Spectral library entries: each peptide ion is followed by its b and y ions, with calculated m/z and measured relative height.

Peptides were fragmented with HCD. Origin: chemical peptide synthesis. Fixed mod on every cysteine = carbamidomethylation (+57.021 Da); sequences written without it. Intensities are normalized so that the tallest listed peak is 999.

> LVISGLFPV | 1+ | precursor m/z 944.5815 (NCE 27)
213.160 120 b2
215.139 619 y2
326.244 80 b3
362.207 629 y3
413.276 70 b4
470.297 959 b5
475.292 10 y4
532.313 20 y5
583.381 999 b6
619.345 70 y6
730.450 909 b7
732.429 40 y7
827.503 30 b8

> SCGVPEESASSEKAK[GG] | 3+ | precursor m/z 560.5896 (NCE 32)
131.081 130 y1²⁺
248.070 390 b2
261.156 70 y1
305.091 639 b3
382.201 100 y6²⁺
404.160 549 b4
460.288 290 y3
501.213 60 b5
589.330 240 y4
638.804 939 y11²⁺
676.362 539 y5
688.339 70 y12²⁺
759.298 130 b7
763.394 999 y6
834.432 310 y7
846.330 70 b8
921.464 350 y8
1050.506 280 y9
1179.549 90 y10

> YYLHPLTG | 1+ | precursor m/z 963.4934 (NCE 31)
327.134 490 b2
387.224 440 y4
440.218 150 b3
524.283 230 y5
577.277 999 b4
674.330 140 b5
888.461 90 b7

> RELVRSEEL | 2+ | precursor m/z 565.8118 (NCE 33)
132.102 240 y1
261.145 60 y2
286.151 140 b2
327.706 410 b5²⁺
371.222 140 b6²⁺
399.235 150 b3
435.743 759 b7²⁺
498.303 340 b4
500.265 999 b8²⁺
633.320 90 y5
654.405 20 b5
732.389 190 y6
845.473 400 y7
974.515 460 y8

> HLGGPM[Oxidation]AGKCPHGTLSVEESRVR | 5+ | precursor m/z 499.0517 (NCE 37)
175.119 130 y1
231.627 130 b5²⁺
251.150 250 b2
259.164 240 y4²⁺
274.187 50 y2
305.144 50 b6²⁺
308.172 70 b3
323.685 70 y5²⁺
365.193 999 b4
388.206 30 y6²⁺
437.741 30 y7²⁺
457.244 170 y12³⁺
473.220 10 b14³⁺
481.257 160 y8²⁺
489.595 40 y13³⁺
513.236 10 b10²⁺
517.320 30 y4
537.799 120 y9²⁺
542.939 60 y14³⁺
585.637 20 y15³⁺
588.323 110 y10²⁺
604.644 70 y16³⁺
609.281 50 b6
616.833 549 y11²⁺
628.323 90 y17³⁺
646.363 40 y5
685.363 200 y12²⁺
733.889 649 y13²⁺
775.406 30 y6
813.904 140 y14²⁺
874.474 20 y7
906.463 30 y16²⁺
941.981 10 y17²⁺
961.506 30 y8
1232.659 20 y11

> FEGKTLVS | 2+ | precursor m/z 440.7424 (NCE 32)
106.050 909 y1
205.118 350 y2
277.118 959 b2
334.140 80 b3
338.687 50 b6²⁺
462.235 180 b4
547.345 100 y5
563.282 300 b5
604.366 999 y6
676.366 909 b6
733.409 320 y7
775.435 110 b7

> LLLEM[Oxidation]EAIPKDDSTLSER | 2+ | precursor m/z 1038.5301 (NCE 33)
175.119 40 y1
227.175 110 b2
340.259 30 b3
391.194 20 y3
469.302 30 b4
504.278 10 y4
574.283 50 y10²⁺
616.337 20 b5
692.357 120 y6
745.380 30 b6
804.383 30 y14²⁺
807.384 80 y7
816.417 120 b7
868.904 30 y15²⁺
922.411 50 y8
925.446 50 y16²⁺
929.501 30 b8
981.988 10 y17²⁺
1050.506 30 y9
1147.559 999 y10
1260.643 120 y11
1331.680 100 y12
1460.723 50 y13

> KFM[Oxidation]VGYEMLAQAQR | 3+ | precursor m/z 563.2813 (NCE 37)
175.119 250 y1
251.640 20 y4²⁺
276.171 20 b2
290.152 20 b5²⁺
303.178 70 y2
374.215 280 y3
423.206 50 b3
502.273 410 y4
522.274 60 b4
573.310 999 y5
579.296 100 b5
686.394 370 y6
742.359 130 b6
757.363 10 b13²⁺
817.435 140 y7
871.402 340 b7
946.477 20 y8
1002.442 210 b8
1115.526 20 b9

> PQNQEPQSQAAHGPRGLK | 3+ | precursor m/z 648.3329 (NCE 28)
147.113 30 y1
226.119 450 b2
340.162 110 b3
382.730 90 y7²⁺
418.248 20 y8²⁺
468.220 60 b4
570.372 30 y5
597.263 170 b5
627.394 170 y6
658.803 80 b12²⁺
673.868 669 y13²⁺
687.313 40 b13²⁺
738.389 200 y14²⁺
764.453 100 y7
802.419 130 y15²⁺
835.490 70 y8
859.440 999 y16²⁺
906.527 30 y9
923.469 160 y17²⁺

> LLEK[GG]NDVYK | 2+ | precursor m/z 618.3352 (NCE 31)
147.113 210 y1
227.175 320 b2
310.176 300 y2
356.218 30 b3
409.245 100 y3
440.730 30 y6²⁺
505.251 110 y7²⁺
524.271 80 y4
561.793 330 y8²⁺
598.356 30 b4
638.314 260 y5
827.426 40 b6
880.452 430 y6
926.494 50 b7
1009.495 999 y7
1089.557 30 b8
1122.579 210 y8

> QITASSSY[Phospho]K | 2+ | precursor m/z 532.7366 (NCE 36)
147.113 160 y1
242.150 130 b2
343.198 40 b3
390.142 519 y2
477.174 430 y3
564.207 529 y4
588.299 240 b6
651.239 999 y5
722.276 500 y6
823.323 909 y7
936.407 40 y8

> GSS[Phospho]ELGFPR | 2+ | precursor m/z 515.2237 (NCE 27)
145.061 10 b2
175.119 20 y1
272.172 270 y2
419.240 130 y3
441.102 10 b4
476.262 999 y4
589.346 569 y5
718.388 210 y6

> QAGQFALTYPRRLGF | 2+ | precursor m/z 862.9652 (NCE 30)
166.086 227 y1
200.103 818 b2
257.124 908 b3
385.183 500 b4
492.293 590 y4
695.373 681 b12²⁺
716.373 272 b7
745.447 681 y6
751.915 272 b13²⁺
763.417 500 y13²⁺
780.426 999 b14²⁺
798.936 590 y14²⁺
908.510 318 y7
1122.642 272 y9
1233.637 272 b11
1340.747 318 y11